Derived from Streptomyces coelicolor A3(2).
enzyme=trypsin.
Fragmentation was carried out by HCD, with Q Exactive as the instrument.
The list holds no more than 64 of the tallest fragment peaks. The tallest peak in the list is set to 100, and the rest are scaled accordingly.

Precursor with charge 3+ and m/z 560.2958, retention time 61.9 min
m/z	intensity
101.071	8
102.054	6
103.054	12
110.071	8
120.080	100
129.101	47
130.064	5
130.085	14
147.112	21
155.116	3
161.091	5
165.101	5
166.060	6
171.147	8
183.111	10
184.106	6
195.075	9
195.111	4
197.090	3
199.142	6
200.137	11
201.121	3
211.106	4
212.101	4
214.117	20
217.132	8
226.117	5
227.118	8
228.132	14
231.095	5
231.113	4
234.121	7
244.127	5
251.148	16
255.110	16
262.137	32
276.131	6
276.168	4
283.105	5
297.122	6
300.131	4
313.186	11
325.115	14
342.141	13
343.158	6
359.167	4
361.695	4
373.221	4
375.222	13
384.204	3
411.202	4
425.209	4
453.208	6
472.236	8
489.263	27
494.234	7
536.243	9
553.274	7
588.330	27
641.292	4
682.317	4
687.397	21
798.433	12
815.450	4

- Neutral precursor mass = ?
  Multiplying (m/z − 1.00728) by 3 gives a neutral mass of 1677.866 Da.

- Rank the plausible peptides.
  {"NPFKTEFQVVNLDK": 0.99}

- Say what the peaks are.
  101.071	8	immonium Q
102.054	6	immonium E
103.054	12	?
110.071	8	?
120.080	100	immonium F
129.101	47	y1-H2O
130.064	5	?
130.085	14	y1-NH3
147.112	21	y1
155.116	3	?
161.091	5	?
165.101	5	?
166.060	6	?
171.147	8	int. VV-CO
183.111	10	?
184.106	6	a2
195.075	9	b2-NH3
195.111	4	?
197.090	3	?
199.142	6	int. VV
200.137	11	int. QV-CO
201.121	3	?
211.106	4	?
212.101	4	b2
214.117	20	int. VN
217.132	8	?
226.117	5	?
227.118	8	?
228.132	14	int. QV
231.095	5	int. TE
231.113	4	?
234.121	7	?
244.127	5	y2-H2O
251.148	16	?
255.110	16	?
262.137	32	y2
276.131	6	int. FQ
276.168	4	int. FK
283.105	5	?
297.122	6	?
300.131	4	?
313.186	11	int. VVN
325.115	14	?
342.141	13	b3-NH3
343.158	6	int. NLD
359.167	4	b3
361.695	4	?
373.221	4	int. PFK
375.222	13	y3
384.204	3	?
411.202	4	?
425.209	4	?
453.208	6	?
472.236	8	y4-NH3
489.263	27	y4
494.234	7	?
536.243	9	?
553.274	7	?
588.330	27	y5
641.292	4	?
682.317	4	?
687.397	21	y6
798.433	12	y7-NH3
815.450	4	y7

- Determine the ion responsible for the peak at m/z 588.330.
  At m/z 588.330 the ion is y5, which denotes the last 5 residues (VNLDK), charge 1+.

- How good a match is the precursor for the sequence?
  The theoretical m/z is 560.2982, which gives an error of -4.2 ppm.

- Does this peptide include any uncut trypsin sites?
  1 skipped, after K4.

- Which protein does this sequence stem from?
  Large ribosomal subunit protein uL15 (rplO, P46787), residues 72 to 85.